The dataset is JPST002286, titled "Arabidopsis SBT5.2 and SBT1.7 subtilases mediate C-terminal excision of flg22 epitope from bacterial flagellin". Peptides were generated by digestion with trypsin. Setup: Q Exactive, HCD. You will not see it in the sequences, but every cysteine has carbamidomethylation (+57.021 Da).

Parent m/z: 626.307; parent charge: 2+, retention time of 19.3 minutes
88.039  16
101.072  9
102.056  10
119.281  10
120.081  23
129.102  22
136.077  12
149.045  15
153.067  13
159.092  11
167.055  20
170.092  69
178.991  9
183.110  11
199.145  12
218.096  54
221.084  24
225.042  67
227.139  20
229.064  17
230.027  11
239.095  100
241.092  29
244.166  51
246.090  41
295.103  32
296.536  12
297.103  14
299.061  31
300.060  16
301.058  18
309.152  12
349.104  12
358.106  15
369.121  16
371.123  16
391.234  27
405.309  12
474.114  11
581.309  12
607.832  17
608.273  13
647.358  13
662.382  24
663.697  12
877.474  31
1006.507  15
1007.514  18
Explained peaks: 218.096 = a2; 244.166 = y2; 246.090 = b2; 877.474 = y8; 391.234 = y3; 662.382 = y6; 120.081 = immonium F; 129.102 = y1-H2O; 227.139 = y2-NH3; 1007.514 = y9+i; 229.064 = b2-NH3; 1006.507 = y9; 358.106 = b3-NH3; 102.056 = immonium E; 101.072 = immonium Q
Proposed sequence: NMESQGTLFPK
Match confidence: secure
Monoisotopic mass: 1250.5965 Da | Matched intensity: 35% | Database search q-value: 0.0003 | Residues whose order the peaks leave open: N1-M2, S4-Q5, G6-L8, P10-K11